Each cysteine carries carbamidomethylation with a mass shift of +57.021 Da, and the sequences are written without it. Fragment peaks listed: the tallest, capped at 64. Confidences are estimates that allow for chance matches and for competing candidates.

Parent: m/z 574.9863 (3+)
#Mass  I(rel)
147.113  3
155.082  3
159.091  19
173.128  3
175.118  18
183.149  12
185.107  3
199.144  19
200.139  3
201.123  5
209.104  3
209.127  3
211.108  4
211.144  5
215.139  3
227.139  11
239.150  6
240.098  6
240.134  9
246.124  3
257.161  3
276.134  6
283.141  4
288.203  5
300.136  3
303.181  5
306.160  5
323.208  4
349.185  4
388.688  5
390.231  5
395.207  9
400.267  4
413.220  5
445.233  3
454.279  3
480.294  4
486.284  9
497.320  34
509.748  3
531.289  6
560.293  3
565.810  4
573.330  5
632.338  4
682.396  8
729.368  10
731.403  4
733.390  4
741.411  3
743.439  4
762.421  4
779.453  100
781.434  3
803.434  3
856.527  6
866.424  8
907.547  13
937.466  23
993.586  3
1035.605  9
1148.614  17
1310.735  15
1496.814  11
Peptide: [+26.0157]-LSWFQQKPGQPPKR [probable]
PTMs: an acetaldehyde adduct on the N-terminus
Monoisotopic mass: 1721.9366 Da
Intensity explained: 60%
Cleavages seen: 10 of 13
Annotation: internal-PG = 155.082, Imm-W = 159.091, y1 = 175.118, a2 = 199.144, b2-H2O = 209.127, b2 = 227.139, internal-QK = 257.161, internal-FQ = 276.134, internal-PGQ = 283.141, internal-PPK = 323.208, y7++ = 390.231, b3-H2O = 395.207, y3 = 400.267, b3 = 413.220, y8++ = 454.279, y4-NH3 = 480.294, y4 = 497.320, b4 = 560.293, y6 = 682.396, y7-NH3 = 762.421, y7 = 779.453, y8 = 907.547, y9 = 1035.605, y11 = 1310.735, y12 = 1496.814

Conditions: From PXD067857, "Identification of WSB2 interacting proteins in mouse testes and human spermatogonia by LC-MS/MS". Species in the dataset: Homo sapiens and Mus musculus. Experimental condition: material: testis lysate; treatment: anti-WSB2 pull-down. Proteins were proteolysed with trypsin. Measured on Orbitrap Fusion Lumos. Processing: isotope clusters collapsed and converted to charge 1; other peaks left as measured.